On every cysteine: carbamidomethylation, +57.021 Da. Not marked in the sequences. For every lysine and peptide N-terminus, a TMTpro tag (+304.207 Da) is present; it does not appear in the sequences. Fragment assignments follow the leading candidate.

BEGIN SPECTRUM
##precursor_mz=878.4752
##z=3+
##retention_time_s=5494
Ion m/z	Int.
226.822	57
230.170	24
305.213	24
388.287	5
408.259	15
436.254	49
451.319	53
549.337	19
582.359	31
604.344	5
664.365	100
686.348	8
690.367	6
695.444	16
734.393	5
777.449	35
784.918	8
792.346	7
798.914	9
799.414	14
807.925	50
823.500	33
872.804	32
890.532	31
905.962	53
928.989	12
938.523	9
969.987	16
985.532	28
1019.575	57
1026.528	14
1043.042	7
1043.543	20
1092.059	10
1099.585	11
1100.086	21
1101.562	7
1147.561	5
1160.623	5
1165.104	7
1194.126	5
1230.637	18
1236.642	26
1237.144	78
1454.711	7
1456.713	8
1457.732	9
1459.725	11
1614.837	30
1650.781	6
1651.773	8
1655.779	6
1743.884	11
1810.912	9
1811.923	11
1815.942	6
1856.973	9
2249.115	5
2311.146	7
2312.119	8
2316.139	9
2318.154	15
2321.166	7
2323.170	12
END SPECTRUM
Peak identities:
m/z 451.319: y1
m/z 582.359: y2
m/z 695.444: y3
m/z 823.500: y4
m/z 1160.623: y7
m/z 1614.837: y11
m/z 807.925: y11^2+
m/z 1743.884: y12
m/z 1856.973: y13
m/z 928.989: y13^2+
m/z 985.532: y14^2+
m/z 1043.042: y15^2+
m/z 1099.585: y16^2+
m/z 436.254: b1
m/z 549.337: b2
m/z 664.365: b3
m/z 777.449: b4
m/z 890.532: b5
m/z 1019.575: b6
m/z 1810.912: b13
m/z 798.914: y11-18^2+
m/z 799.414: y11-17^2+
m/z 408.259: a1
m/z 872.804: prec-17^3+
m/z 305.213: intact tag
m/z 1100.086: y16^2+ iso1
m/z 1811.923: b13 iso1
Peptide candidates:
#1 MLDILEPTQQTVDQLMK and a sodium ion in place of a proton (+21.982 Da), position not fixed by the fragments | highly likely, 90%
Protein: Small ribosomal subunit protein uS10 (rpsJ, Q6MJ14); Residues: 73-89; Taxon: Bdellovibrio bacteriovorus; Precursor neutral mass: 2632.404 Da

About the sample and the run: Proteins were digested with trypsin. Tandem mass spectra were obtained on Orbitrap Fusion Lumos.